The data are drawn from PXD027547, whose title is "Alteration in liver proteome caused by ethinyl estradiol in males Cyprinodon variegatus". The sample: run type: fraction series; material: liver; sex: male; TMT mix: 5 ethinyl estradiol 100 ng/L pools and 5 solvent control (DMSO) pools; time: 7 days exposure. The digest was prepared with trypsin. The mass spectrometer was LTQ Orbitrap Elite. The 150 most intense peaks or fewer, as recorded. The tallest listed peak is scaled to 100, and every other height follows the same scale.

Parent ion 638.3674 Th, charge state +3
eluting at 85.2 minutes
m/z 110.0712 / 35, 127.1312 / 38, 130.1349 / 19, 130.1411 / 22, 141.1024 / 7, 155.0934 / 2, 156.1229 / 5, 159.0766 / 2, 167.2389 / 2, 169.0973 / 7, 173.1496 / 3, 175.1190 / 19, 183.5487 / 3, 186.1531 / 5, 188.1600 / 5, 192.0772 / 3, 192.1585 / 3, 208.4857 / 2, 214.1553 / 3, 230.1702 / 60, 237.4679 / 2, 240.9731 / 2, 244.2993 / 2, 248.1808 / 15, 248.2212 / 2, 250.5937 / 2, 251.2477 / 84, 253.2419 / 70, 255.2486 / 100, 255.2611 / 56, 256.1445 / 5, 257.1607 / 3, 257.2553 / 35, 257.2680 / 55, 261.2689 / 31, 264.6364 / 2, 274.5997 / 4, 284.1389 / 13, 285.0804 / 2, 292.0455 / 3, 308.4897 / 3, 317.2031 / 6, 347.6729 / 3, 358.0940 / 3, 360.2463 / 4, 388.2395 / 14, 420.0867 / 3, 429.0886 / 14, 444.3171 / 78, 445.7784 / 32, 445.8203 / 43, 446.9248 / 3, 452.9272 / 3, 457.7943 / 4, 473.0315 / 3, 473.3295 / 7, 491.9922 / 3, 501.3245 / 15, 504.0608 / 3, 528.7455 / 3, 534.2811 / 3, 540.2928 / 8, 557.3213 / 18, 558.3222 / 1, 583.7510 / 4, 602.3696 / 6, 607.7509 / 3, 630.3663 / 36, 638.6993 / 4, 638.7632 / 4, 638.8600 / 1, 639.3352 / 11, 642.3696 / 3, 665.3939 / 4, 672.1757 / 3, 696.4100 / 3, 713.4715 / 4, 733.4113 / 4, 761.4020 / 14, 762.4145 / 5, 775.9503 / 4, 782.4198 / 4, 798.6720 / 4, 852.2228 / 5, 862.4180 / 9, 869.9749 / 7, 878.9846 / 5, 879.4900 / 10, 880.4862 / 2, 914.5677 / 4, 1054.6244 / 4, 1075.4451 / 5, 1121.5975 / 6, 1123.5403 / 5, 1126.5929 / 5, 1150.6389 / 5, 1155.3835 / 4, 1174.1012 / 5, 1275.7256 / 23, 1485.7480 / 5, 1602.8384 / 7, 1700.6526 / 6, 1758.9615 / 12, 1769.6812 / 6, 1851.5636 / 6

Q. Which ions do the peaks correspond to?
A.
cleaved tag	230.1702
tag reporter	127.1312
b4	630.3663
imm H	110.0712
tag reporter	130.1411
y1	175.1190
tag reporter	130.1349
y4	557.3213
b3	501.3245
b2	388.2395
b5	761.4020
y4-NH3	540.2928
a3	473.3295
b11^2	869.9749
b1	317.2031
a4	602.3696
a5	733.4113
y5	914.5677
a2	360.2463
y5^2	457.7943
y8^2	642.3696
y2-NH3	257.1607
y4+i	558.3222

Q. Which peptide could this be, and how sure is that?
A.
1. (tmt)-SALEMHTK(tmt)PWVR	99%

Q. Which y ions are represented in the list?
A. y1, y4, y5 and y8.

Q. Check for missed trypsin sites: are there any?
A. Count: 0.